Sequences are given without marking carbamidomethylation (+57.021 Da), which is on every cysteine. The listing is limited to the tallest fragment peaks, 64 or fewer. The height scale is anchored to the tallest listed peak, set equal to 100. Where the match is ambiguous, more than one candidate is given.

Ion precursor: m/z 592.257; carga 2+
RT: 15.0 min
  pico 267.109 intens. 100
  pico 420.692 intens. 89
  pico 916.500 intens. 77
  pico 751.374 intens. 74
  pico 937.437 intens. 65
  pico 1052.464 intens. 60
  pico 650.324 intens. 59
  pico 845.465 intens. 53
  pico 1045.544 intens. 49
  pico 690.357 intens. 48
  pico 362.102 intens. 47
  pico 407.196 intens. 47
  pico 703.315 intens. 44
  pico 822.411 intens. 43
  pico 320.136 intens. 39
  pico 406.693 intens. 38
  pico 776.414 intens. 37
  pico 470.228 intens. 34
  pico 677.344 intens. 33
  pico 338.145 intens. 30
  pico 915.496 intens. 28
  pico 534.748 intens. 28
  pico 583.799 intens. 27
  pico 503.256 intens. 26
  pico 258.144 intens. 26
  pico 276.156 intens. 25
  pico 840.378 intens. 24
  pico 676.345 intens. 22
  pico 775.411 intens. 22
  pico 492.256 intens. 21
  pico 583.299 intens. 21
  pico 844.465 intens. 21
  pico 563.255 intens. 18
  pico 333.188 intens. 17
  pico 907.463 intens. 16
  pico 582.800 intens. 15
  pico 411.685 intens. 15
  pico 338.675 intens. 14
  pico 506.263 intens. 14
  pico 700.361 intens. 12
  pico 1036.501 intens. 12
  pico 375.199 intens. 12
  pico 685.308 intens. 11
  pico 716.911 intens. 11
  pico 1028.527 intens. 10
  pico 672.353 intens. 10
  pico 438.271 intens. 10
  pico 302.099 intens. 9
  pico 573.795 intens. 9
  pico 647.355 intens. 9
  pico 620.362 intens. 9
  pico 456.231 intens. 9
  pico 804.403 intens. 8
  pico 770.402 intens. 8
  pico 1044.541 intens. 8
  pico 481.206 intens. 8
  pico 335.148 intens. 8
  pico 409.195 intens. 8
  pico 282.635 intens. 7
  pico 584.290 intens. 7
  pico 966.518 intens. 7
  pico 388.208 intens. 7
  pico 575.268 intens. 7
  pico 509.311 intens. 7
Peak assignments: {"y3": 375.20, "y4": 503.26, "y5": 650.32, "y6": 751.37, "y7": 822.41, "y8": 937.44, "y9": 1052.46, "b3": 362.10, "y7-H2O": 804.40, "internal DDA": 302.10}
Candidates:
#1 MDDATFQEAR (confident)
Monoisotopic mass: 1182.4975 Da | Bonds covered: 7 of 9 | Source protein: Adventurous gliding motility protein (MXAN_2915, Q1D897) | Position in protein: 427-436 | Organism: Myxococcus xanthus | Measured neutral mass: 1182.499 Da | Residues whose order the peaks leave open: E8-R10
Apparently also in the isolation window: HEAPQLVMEK (2+, m/z 591.30): b2 267.11, y2 276.16, b3 338.15, y3 407.20, y4 506.26, b5 563.26, b6 676.35, b7 775.41, y7 844.47, y8 915.50, y9 1044.54

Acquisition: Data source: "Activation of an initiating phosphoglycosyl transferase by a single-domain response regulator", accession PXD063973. organism=Myxococcus xanthus DK 1622. Sample details: strain: DK1622 background; material: cells. The digest was prepared with trypsin. Acquired on Orbitrap Exploris 480 with HCD.